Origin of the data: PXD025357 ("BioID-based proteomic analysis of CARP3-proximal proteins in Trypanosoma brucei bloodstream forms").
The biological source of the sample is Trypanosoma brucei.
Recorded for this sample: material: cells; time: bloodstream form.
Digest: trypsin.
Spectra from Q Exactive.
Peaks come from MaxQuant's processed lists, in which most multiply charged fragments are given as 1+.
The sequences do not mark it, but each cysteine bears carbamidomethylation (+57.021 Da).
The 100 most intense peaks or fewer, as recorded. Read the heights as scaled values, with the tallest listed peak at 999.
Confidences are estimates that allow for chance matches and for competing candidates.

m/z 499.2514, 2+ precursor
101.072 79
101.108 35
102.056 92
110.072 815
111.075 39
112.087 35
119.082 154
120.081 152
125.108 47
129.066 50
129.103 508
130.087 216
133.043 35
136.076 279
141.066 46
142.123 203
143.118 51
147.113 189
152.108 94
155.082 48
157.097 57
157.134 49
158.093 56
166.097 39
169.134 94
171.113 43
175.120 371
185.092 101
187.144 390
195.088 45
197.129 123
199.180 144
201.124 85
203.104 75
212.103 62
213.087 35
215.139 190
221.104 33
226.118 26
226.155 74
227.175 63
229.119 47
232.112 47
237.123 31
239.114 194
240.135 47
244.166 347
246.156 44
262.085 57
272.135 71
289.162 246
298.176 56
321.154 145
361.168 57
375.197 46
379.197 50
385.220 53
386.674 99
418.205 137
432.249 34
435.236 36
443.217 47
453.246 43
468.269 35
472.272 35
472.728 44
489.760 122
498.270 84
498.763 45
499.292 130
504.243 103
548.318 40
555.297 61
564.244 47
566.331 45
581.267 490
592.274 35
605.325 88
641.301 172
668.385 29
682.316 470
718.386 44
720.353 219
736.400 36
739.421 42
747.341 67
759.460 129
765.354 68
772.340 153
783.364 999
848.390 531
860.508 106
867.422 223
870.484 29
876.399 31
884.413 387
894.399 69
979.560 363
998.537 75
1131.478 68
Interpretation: LTTTYENR 0.99
Molecular formula: C42H68N12O16; Matched intensity: 35%; Bond coverage: 7 of 7; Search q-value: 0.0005; From protein: ATP-dependent DEAD/H RNA helicase, putative (Tb03.48O8.220, Q582X2); Position in protein: 1252-1259; Observed mass: 996.488 Da
Annotation: Imm-E (102.056) | Imm-R-NH3 (112.087) | Imm-Y (136.076) | y1-NH3 (158.093) | y1 (175.120) | a2 (187.144) | b2-H2O (197.129) | b2 (215.139) | y2-NH3 (272.135) | y2 (289.162) | b3-H2O (298.176) | y3 (418.205) | y4-NH3 (564.244) | y4 (581.267) | y5 (682.316) | y6-H2O (765.354) | y6 (783.364) | y7 (884.413)